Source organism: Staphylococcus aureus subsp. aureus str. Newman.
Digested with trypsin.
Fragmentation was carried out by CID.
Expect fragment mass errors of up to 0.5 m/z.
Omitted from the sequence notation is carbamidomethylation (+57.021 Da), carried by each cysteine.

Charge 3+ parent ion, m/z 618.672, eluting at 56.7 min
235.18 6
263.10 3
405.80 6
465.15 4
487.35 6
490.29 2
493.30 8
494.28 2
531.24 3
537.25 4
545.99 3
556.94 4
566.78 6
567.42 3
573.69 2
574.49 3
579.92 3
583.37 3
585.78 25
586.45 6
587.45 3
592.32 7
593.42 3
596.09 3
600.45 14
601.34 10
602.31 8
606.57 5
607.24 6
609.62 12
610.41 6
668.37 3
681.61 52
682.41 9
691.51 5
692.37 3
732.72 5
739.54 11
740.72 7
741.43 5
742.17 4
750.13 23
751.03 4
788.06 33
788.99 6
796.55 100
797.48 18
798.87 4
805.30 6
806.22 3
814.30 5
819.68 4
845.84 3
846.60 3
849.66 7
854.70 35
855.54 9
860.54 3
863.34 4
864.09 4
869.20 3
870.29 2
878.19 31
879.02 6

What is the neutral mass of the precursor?
That works out to 1852.994 Da: (m/z − 1.00728) × 3.

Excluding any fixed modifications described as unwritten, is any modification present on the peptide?
The answer is no.

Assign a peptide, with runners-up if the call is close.
VGAQHPQYVVRPFIDK 99%

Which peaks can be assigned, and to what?
- 493.30: b5
- 494.28: b5+i
- 585.78: y15^3
- 609.62: b11-18^2
- 681.61: y11^2
- 750.13: y12^2
- 788.06: b14-18^2
- 854.70: b15^2
- 878.19: y15^2